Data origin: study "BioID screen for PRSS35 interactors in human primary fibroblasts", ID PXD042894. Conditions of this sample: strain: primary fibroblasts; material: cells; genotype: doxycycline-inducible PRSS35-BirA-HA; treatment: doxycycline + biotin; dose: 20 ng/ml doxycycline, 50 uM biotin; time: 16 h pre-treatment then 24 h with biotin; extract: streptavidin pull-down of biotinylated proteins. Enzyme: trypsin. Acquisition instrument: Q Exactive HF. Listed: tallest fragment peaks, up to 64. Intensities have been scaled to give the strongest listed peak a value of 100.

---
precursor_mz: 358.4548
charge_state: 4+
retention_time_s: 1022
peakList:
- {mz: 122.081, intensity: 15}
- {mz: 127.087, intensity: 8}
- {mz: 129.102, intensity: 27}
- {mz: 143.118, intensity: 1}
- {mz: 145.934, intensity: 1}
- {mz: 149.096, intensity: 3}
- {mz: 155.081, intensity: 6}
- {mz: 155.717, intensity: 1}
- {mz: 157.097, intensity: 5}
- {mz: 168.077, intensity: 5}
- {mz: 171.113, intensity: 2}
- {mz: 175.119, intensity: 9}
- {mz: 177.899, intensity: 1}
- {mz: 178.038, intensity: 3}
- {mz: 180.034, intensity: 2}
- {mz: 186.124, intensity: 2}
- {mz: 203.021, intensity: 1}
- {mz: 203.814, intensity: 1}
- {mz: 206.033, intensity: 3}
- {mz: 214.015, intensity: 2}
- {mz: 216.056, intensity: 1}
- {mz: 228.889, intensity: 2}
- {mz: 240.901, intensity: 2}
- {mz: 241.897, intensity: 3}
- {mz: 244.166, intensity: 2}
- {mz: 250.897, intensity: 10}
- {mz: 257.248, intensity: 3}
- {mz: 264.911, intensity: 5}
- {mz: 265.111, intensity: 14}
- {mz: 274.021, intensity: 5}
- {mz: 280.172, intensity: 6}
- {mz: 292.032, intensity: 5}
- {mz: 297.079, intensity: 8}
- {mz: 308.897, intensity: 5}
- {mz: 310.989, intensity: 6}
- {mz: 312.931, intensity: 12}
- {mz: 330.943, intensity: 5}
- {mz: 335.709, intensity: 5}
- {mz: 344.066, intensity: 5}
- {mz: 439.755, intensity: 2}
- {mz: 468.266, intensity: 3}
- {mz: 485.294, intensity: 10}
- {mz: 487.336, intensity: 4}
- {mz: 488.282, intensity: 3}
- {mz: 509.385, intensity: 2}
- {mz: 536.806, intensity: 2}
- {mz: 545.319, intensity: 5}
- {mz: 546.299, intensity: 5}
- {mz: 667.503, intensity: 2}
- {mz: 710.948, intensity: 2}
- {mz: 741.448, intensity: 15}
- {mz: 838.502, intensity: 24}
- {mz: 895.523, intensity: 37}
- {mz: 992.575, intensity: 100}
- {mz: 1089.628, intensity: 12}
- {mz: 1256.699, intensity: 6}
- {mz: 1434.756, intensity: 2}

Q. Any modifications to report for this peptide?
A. No modifications to list.

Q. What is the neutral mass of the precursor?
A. 1429.790 Da; that is (m/z − 1.00728) times 4.

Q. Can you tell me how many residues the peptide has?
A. It has 15 residues.

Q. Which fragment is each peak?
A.
175.119 y_1 +R
485.294 y_4 +PGR
335.709 y_6++ +GK
741.448 y_7 +A
838.502 y_8 +P
280.172 y_8+++
895.523 y_9 +G
992.575 y_10 +P
1089.628 y_11 +P
545.319 y_11++
157.097 b_2 +GV
468.266 y_4-NH3
439.755 y_9-NH3++
488.282 y_10-NH3++
536.806 y_11-NH3++
129.102 a_2
127.087 GP-CO internal
155.081 GP internal
186.124 GK internal

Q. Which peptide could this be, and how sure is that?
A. GVQGPPGPAGKPGRR
Confidence: 0.99

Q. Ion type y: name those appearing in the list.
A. y1, y4, y6, y7, y8, y9, y10 and y11.

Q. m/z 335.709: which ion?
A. m/z: 335.709 | Ion: y_6++ | Description: the last 6 residues (GKPGRR), charge 2+

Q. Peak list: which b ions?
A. b2.

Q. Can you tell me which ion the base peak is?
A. m/z 992.575 is identified as y_10, representing the last 10 residues (PGPAGKPGRR), charge 1+.